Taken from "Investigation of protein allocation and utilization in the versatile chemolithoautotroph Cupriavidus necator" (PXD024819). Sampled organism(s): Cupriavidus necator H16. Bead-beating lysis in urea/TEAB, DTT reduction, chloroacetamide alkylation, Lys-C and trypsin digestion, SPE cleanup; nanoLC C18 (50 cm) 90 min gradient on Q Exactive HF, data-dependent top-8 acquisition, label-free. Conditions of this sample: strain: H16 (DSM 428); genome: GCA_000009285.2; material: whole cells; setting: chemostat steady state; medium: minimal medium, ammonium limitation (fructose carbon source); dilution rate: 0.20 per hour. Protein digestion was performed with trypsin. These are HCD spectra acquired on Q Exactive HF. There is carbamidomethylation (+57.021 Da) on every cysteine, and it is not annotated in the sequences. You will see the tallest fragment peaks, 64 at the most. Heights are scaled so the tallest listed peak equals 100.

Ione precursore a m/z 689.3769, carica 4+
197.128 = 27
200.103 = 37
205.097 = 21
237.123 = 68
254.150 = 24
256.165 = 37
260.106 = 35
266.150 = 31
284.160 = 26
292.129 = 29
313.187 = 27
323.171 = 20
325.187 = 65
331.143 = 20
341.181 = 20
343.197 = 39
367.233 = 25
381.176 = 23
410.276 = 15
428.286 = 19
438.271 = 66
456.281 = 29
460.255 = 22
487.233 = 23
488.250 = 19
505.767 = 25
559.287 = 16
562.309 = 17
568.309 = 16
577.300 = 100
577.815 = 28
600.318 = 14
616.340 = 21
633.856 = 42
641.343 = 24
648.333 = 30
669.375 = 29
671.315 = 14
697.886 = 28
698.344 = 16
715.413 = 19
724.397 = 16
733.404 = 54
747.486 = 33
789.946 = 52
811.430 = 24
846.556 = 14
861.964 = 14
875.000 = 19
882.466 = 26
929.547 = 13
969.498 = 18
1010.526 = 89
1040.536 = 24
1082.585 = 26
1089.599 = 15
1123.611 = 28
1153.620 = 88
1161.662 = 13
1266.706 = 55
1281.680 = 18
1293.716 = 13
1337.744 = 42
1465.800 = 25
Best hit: ALASIPSRDELIAQLLGVMQAPVSGFA
Reliability: 0.50
Could also be: ALASIPSRDELLAQLLGVMQAPVSGFA (confidence 0.50)
Measured neutral mass: 2753.478 Da
Peaks accounted for, assuming the first: 197.128 int. PV, 200.103 int. AQ, 205.097 int. GF, 237.123 y2, 256.165 b3, 260.106 int. MQ, 266.150 int. PVS-H2O, 284.160 int. PVS, 292.129 int. SGF, 313.187 int. IAQ, 325.187 b4-H2O, 331.143 int. MQA, 341.181 int. PVSG, 343.197 b4, 381.176 y4, 428.286 a5, 438.271 b5-H2O, 456.281 b5, 488.250 int. PVSGF, 559.287 y6-H2O, 568.309 b11-H2O++, 577.300 y6, 633.856 b12++, 648.333 y7, 669.375 b13++, 698.344 int. PSRDEL, 724.397 b14-H2O++, 733.404 b14++, 789.946 b15++, 875.000 b17++, 1040.536 b10, 1089.599 b21++, 1153.620 b11, 1266.706 b12, 1337.744 b13, 1465.800 b14